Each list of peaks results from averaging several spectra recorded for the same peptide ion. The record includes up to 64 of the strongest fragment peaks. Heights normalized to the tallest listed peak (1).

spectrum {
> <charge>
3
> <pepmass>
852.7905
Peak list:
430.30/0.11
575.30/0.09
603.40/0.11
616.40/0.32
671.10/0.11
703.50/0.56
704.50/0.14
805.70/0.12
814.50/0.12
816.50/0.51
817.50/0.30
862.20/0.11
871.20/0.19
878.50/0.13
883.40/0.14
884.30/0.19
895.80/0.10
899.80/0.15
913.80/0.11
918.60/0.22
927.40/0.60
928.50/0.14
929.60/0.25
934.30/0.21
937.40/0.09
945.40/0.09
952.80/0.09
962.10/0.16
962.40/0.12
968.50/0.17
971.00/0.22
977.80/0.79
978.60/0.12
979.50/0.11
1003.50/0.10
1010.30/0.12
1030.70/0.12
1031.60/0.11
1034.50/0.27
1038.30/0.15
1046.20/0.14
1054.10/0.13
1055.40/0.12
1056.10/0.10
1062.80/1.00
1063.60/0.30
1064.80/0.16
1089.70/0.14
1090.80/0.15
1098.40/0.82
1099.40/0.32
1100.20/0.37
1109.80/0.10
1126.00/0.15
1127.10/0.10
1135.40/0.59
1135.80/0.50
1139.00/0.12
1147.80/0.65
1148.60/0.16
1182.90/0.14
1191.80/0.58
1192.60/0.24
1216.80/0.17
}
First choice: VYVAGITSNQHGIGETLLSWAAIR
Estimated confidence: 99%
Modified residues: none
Chemical formula: C115H182N32O34
Calculated monoisotopic mass: 2555.3496 Da
Backbone bonds with an ion: 13 of 23
Species: Schizosaccharomyces pombe
Stretches of unproven order: V1-Y2, G5-I6, T7-I13, G14-E15
Marked peaks: y4+ 430.30, y5+ 616.40, y6+ 703.50, y7+ 816.50, y8+ 929.60, y9+ 1030.70, y11+ 1216.80, y18++ 977.80, y20++ 1062.80, y21++ 1098.40, y22++ 1147.80, b6+ 603.40, b13++ 671.10, b16++ 814.50, b17++ 871.20, b19++ 971.00, b22++ 1135.40, b23++ 1191.80, b18++ or y17++ 927.40, y7+ 13C 817.50

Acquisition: Biological source: Schizosaccharomyces pombe. MS/MS fragmentation: CID. The fragment scans are low resolution (about ±0.5 m/z).